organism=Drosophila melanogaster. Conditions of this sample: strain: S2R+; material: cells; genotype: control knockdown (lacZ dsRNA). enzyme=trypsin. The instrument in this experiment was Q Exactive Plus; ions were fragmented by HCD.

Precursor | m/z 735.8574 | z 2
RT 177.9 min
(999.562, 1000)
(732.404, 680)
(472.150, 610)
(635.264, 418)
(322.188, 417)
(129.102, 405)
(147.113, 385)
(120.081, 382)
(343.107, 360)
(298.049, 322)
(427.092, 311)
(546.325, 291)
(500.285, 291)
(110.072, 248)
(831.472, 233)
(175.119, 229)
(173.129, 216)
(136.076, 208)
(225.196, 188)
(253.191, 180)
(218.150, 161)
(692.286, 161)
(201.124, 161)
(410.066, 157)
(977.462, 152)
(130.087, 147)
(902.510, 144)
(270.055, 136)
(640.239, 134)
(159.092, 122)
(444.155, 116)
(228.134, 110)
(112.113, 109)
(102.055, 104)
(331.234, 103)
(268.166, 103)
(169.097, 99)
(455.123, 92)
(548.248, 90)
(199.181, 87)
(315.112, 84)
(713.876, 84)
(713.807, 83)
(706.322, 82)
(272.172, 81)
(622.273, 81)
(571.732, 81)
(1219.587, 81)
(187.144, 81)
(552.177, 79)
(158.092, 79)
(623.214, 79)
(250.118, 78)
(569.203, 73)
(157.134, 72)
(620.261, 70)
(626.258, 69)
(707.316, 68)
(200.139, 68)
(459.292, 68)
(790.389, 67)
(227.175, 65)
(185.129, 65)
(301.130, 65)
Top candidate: C[Nethylmaleimide]NEPAVWSQLAK
How sure: 99%
Close rivals: n/a
PTMs: N-ethylmaleimide on C1
Formula: C65H99N17O20S
Calculated mass: 1469.6973 Da
Precursor error: +2.0 ppm
Intensity explained: 54%
Bonds covered: 10 of 11
Protein: Clathrin heavy chain (Chc, P29742)
Organism: Drosophila melanogaster
Precursor neutral mass: 1469.700 Da
Stretches of unproven order: C1-N2
Assignments: 102.055 imm(E), 129.102 y1-H2O, 130.087 y1-NH3, 147.113 y1, 157.134 LA-CO internal, 159.092 imm(W), 169.097 PA internal, 185.129 LA internal, 200.139 y2-H2O, 201.124 y2-NH3, 218.150 y2, 268.166 PAV internal, 315.112 a2, 331.234 y3, 343.107 b2, 444.155 a3, 455.123 b3-NH3, 459.292 y4, 472.150 b3, 500.285 y9^2, 546.325 y5, 552.177 b4-NH3, 569.203 b4, 623.214 b5-NH3, 640.239 b5, 732.404 y6, 831.472 y7, 902.510 y8, 999.562 y9